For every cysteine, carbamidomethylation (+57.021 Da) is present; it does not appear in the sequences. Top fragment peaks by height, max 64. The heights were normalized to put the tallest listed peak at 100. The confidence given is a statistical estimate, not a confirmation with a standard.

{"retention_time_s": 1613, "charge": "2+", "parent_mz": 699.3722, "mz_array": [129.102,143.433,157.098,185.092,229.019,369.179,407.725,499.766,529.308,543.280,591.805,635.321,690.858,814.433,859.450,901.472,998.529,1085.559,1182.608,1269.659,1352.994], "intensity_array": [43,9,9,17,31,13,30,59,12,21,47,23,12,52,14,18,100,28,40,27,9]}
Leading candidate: KSPSPSPTSPGSLR (firm, 99%)
Modifications: none | Elemental formula: C59H100N18O21 | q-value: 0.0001 | Protein: Serine/threonine-protein kinase DCLK1 (DCLK1, O15075) | Taxon: Homo sapiens | Measured neutral mass: 1396.730 Da
Peaks accounted for:
- 529.31: y5
- 814.43: y8
- 407.73: y8++
- 901.47: y9
- 998.53: y10
- 499.77: y10++
- 1085.56: y11
- 543.28: y11++
- 1182.61: y12
- 591.81: y12++
- 1269.66: y13
- 635.32: y13++
- 690.86: precursor-NH3++
- 157.10: internal SP-CO
- 185.09: internal SP
- 369.18: internal SPSP

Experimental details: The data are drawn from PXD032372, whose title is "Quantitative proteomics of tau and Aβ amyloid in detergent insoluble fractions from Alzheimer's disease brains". Derived from Homo sapiens. Conditions of this sample: material: frontal cortex; clinical group: Alzheimer's disease. Cleavage enzyme: Lys-N. Tandem mass spectra were obtained on Orbitrap Eclipse by means of HCD fragmentation.